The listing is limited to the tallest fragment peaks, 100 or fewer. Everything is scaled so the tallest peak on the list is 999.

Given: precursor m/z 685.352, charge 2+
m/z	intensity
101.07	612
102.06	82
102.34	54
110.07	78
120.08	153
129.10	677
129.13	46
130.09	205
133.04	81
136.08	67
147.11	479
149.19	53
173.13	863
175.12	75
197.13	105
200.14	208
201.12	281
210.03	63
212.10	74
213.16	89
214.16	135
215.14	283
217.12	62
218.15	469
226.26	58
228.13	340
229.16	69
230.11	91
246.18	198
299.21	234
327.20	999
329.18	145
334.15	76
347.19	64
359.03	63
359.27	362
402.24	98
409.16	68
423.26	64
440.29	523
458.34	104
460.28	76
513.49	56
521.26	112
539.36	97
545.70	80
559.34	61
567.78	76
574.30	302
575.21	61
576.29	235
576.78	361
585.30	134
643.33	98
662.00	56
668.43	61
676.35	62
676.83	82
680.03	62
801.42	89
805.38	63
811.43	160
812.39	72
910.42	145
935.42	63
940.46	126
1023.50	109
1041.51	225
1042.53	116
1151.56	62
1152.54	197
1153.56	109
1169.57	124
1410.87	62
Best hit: SLQTEHDVLEAK
Confidence in the match: confident, 99%
Other contenders: none
PTMs: none
Formula: C58H96N16O22
Calculated mass: 1368.6885 Da
Share of listed intensity explained: 52%
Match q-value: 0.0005
Precursor neutral mass: 1368.689 Da
Order not fixed by the main ion series: S1-L2, H6-D7
Labelled peaks:
  101.07 imm. Q
  102.06 imm. E
  110.07 imm. H
  129.10 y(1)-H2O
  130.09 y(1)-NH3
  147.11 y(1)
  173.13 a(2)
  200.14 y(2)-H2O
  201.12 b(2)
  218.15 y(2)
  329.18 b(3)
  347.19 y(3)
  460.28 y(4)
  521.26 y(9)++
  559.34 y(5)
  567.78 b(10)-H2O++
  576.29 y(10)-H2O++
  576.78 b(10)++
  585.30 y(10)++
  676.35 precursor-H2O++
  676.83 precursor-NH3++
  811.43 y(7)
  910.42 b(8)
  940.46 y(8)
  1023.50 b(9)
  1041.51 y(9)
  1151.56 y(10)-H2O
  1152.54 b(10)
  1169.57 y(10)

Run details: Species sampled: Marchantia polymorpha. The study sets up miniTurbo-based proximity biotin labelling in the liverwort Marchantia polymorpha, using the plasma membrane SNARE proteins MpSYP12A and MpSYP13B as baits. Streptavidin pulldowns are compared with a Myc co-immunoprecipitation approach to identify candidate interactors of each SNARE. Streptavidin or Myc-Trap pulldown, on-bead trypsin digestion, stage-tip desalting; nanoLC C18 (EASY-nLC) coupled to Q Exactive (Plus), DDA Top10/Top15 HCD. Protein digestion was performed with trypsin. These are HCD spectra acquired on Q Exactive.